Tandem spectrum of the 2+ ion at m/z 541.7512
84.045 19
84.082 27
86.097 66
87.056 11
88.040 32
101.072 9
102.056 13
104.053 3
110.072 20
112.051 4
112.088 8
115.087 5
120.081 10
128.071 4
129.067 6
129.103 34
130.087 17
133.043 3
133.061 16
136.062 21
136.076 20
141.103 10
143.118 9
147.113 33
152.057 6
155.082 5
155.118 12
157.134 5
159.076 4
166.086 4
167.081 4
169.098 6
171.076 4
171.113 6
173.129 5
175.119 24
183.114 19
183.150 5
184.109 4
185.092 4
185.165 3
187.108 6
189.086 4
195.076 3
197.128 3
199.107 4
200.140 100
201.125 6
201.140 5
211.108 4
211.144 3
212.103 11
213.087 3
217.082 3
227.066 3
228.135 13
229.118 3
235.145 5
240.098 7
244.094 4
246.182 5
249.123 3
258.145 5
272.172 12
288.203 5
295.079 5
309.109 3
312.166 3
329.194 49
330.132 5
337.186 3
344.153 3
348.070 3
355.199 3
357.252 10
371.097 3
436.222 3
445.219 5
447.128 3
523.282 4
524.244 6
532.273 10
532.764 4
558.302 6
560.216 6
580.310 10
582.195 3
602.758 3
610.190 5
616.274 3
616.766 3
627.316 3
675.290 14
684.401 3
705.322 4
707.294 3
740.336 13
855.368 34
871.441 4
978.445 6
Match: NIDC[+57.0215]GGGYVK
Probability correct: 99%
PTMs: carbamidomethylation on C4 | Theoretical neutral mass: 1081.4862 Da | Matched intensity: 43% | Protein's organism: Homo sapiens | Neutral mass: 1081.488 Da | Termini: one end was not made by the enzyme | Residues the ladder does not order: N1-I2, G6-Y8
Interpreted peaks: 147.113: y(1); 246.182: y(2); 580.310: y(6); 740.336: y(7); 855.368: y(8); 228.135: b(2); 560.216: b(5); 129.103: y(1)-18; 130.087: y(1)-17; 211.108: b(2)-17; 87.056: a(1); 200.140: a(2); 84.082: Imm-K-17; 86.097: Imm-L/I; 88.040: Imm-D; 133.043: Imm-C(cam); 136.076: Imm-Y

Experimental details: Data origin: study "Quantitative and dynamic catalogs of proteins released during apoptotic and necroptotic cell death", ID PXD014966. The sample was sourced from Homo sapiens. Recorded for this sample: time: 1 h; method: label-free. Protease for the digest: trypsin. Note that fragmentation was by HCD.